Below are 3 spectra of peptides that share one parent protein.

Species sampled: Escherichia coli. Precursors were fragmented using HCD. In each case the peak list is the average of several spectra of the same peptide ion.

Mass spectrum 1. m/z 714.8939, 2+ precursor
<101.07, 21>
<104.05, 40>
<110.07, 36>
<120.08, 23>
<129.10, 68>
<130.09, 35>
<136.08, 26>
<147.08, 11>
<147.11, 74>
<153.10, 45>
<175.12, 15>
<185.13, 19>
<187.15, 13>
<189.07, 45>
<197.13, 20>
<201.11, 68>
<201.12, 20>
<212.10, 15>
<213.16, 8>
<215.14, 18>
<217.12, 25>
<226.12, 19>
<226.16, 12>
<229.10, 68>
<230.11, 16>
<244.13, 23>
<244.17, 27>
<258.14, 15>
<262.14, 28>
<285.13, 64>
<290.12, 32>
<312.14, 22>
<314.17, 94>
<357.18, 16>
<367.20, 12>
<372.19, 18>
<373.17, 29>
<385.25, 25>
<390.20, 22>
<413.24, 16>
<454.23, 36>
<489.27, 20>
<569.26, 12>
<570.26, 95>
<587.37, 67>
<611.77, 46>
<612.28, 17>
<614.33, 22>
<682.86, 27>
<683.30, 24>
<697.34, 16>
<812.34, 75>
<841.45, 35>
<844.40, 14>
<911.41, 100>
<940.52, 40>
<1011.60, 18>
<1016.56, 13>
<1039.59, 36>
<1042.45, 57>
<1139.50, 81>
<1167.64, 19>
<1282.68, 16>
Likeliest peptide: ARLTGDLNVVQDK (confidence 99%)
What each peak is: y1 147.11, y2 262.14, y3 390.20, y4 489.27, b6 614.33, b8 841.45, b9 940.52, b10 1039.59, b11 1167.64, b12 1282.68, y1-H2O 129.10, y1-NH3 130.09, y2-H2O 244.13, y3-H2O 372.19, y3-NH3 373.17, a10 1011.60, imm. Q 101.07

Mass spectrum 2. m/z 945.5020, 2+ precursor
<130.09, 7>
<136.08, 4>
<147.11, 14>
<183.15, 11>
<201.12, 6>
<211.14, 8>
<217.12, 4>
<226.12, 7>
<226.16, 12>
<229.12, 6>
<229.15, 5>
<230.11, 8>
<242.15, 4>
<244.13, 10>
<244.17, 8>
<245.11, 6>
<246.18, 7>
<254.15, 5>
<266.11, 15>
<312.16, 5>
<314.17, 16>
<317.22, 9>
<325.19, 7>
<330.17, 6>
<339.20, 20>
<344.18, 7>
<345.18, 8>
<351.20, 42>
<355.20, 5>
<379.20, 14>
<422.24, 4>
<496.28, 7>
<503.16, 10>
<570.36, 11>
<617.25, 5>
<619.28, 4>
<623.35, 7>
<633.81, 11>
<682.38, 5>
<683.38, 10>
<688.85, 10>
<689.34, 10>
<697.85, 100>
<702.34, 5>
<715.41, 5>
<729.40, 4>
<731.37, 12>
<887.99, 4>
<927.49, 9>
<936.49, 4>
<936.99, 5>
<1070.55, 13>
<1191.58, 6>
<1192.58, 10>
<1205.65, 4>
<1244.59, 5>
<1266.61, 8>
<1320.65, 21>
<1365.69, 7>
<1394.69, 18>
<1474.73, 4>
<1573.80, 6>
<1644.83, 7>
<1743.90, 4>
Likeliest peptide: DLTLSDVRYEQPGVAVK (confidence 99%)
What each peak is: y1 147.11, y2 246.18, y3 317.22, y6 570.36, y11^2 623.35, y16^2 887.99, b2 229.12, b3 330.17, b10 1192.58, b11 1320.65, b13 1474.73, b14 1573.80, b15 1644.83, b16 1743.90, y1-NH3 130.09, y2-NH3 229.15, b3-H2O 312.16, a2 201.12, prec-H2O^2 936.49, prec-NH3^2 936.99, internal-PGV 254.15, internal-PGVA 325.19, imm. Y 136.08

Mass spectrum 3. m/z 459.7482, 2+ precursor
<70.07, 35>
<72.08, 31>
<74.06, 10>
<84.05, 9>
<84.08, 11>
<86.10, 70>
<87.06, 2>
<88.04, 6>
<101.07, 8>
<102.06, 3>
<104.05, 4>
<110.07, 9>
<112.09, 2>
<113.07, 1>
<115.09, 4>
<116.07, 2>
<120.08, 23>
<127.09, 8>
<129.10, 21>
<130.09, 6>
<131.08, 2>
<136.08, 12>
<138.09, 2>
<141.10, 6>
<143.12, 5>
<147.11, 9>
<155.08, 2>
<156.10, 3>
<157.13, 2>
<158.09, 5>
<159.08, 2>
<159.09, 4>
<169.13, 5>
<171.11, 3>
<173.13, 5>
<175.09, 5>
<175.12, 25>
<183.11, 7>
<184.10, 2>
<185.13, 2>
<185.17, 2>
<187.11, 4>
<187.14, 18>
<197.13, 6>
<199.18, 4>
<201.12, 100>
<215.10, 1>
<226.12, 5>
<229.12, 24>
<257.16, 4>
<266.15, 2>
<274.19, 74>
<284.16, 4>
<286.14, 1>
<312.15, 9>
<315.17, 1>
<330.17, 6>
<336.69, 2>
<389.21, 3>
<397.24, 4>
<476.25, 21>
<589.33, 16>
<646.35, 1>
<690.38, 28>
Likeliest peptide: DLTLSDVR (confidence 99%)
What each peak is: y1 175.12, y2 274.19, y3 389.21, y4 476.25, y5 589.33, y6 690.38, b2 229.12, b3 330.17, y1-NH3 158.09, y2-NH3 257.16, y6-H2O^2 336.69, b3-H2O 312.15, a1 88.04, a2 201.12, internal-DV-CO 187.11, internal-DV 215.10, imm. V 72.08, imm. T 74.06, imm. L/I 86.10, imm. R-NH3 112.09

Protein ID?
Translocation and assembly module subunit TamB (tamB, P39321).

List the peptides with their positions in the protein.
DLTLSDVR (57-64), DLTLSDVRYEQPGVAVK (57-73), ARLTGDLNVVQDK (1047-1059).

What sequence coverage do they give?
Coverage: 30 of 1259 residues, 2%.